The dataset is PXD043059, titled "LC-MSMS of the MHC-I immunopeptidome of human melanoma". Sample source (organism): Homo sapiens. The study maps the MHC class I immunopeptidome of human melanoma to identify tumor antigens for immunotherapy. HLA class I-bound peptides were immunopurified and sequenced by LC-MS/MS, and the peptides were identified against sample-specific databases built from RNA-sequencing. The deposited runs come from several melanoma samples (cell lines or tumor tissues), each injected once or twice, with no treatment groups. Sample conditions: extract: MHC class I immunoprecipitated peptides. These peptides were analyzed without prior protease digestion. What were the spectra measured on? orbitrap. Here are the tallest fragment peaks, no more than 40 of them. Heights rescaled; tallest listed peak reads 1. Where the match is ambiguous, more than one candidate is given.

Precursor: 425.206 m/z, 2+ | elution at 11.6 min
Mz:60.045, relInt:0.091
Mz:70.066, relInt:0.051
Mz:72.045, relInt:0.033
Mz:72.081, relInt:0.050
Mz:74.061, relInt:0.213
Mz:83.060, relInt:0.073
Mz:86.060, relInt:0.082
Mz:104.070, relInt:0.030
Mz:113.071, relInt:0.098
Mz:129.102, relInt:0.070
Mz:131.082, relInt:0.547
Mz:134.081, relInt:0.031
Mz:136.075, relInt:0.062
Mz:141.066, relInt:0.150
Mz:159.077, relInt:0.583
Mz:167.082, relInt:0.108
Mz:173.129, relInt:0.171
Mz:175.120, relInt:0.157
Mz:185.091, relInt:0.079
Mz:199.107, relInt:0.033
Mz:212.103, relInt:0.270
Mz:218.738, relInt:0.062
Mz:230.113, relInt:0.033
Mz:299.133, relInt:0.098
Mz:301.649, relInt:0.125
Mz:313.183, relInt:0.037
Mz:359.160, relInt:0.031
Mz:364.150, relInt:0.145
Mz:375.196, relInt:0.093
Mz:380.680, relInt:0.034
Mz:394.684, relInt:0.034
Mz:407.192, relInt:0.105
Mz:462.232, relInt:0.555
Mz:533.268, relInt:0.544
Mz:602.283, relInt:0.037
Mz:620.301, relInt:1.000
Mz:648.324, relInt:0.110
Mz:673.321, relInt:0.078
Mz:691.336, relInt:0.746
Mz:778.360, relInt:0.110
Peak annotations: 175.120 is y1 +R; 375.196 is y3 +AE; 462.232 is y4 +S; 533.268 is y5 +A; 620.301 is y6 +S; 691.336 is y7 +A; 778.360 is y8 +S; 159.077 is b2 +AS; 230.113 is b3 +A; 602.283 is y6-H2O; 301.649 is y6-H2O(2+); 673.321 is y7-H2O; 380.680 is y8-H2O(2+); 141.066 is b2-H2O; 212.103 is b3-H2O; 299.133 is b4-H2O; 131.082 is a2; 60.045 is imm(S)
Hits:
#1 ASASASAER (confidence 99%)
Formula: C32H56N12O15 | Monoisotopic mass: 848.3988 Da | Cleavages seen: 7 of 8 | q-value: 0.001 | Protein: Zinc finger CCCH-type antiviral protein 1 (ZC3HAV1, Q7Z2W4) | Residues: 262-270 | Neutral mass: 848.397 Da | Order not fixed by the main ion series: A7-E8